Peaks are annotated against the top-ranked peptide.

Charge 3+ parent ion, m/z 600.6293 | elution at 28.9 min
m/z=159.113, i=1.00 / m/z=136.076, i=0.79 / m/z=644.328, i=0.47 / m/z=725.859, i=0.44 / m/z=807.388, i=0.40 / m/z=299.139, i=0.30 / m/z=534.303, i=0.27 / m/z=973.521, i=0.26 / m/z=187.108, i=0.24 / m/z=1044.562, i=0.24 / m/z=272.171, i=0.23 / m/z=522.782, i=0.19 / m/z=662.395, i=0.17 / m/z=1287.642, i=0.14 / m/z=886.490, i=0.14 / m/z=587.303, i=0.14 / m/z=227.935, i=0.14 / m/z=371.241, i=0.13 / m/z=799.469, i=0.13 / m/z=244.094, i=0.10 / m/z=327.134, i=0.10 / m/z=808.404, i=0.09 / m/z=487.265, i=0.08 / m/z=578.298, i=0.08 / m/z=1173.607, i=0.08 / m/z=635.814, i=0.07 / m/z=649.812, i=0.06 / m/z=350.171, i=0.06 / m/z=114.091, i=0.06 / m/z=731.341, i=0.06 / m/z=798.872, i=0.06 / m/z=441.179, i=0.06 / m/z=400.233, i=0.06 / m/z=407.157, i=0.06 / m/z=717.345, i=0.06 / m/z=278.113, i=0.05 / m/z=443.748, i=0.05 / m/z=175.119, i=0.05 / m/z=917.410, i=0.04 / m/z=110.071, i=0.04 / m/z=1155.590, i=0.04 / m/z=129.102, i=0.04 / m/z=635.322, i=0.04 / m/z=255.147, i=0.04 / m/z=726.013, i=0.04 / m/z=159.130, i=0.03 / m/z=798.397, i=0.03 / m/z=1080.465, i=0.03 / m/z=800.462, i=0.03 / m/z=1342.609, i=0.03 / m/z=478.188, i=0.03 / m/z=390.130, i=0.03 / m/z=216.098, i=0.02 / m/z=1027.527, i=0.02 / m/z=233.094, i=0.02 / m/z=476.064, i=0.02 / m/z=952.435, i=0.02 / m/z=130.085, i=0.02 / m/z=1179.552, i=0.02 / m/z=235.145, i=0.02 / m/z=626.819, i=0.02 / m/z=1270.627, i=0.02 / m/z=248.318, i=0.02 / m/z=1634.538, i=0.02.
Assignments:
175.119: y1
272.171: y2
371.241: y3
534.303: y4
662.395: y5
400.233: y6++
886.490: y7
443.748: y7++
973.521: y8
487.265: y8++
1044.562: y9
522.782: y9++
1173.607: y10
587.303: y10++
1287.642: y11
644.328: y11++
725.859: y12++
807.388: y13++
187.108: b2
350.171: b3
255.147: y2-NH3
1027.527: y9-NH3
1155.590: y10-H2O
578.298: y10-H2O++
1270.627: y11-NH3
635.322: y11-H2O++
635.814: y11-NH3++
717.345: y12-NH3++
798.872: y13-NH3++
159.113: a2
216.098: internal-NE-CO
244.094: internal-NE
278.113: internal-YN
299.139: internal-YY-CO
327.134: internal-YY
407.157: internal-YNE
441.179: internal-YYN
110.071: immonium H
136.076: immonium Y
Proposed sequence: SVYYNEASSHKYVPR, probability 99%
Modified residues: none; Calculated monoisotopic mass: 1798.8638 Da; Mass error: +1.2 ppm; Share of listed intensity explained: 86%; Bonds covered: 13 of 14; Protein: Tubulin beta-3 chain (Tubb3, Q9ERD7); Species: Mus musculus; Precursor neutral mass: 1798.866 Da; Specificity: one end was not made by the enzyme

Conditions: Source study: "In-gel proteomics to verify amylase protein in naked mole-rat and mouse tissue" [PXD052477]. Organisms in this study: Mus musculus and Heterocephalus glaber. Recorded for this sample: extract: in-gel tryptic digest. Digestion enzyme: trypsin. Instrument: Orbitrap Exploris 480; fragmentation: HCD.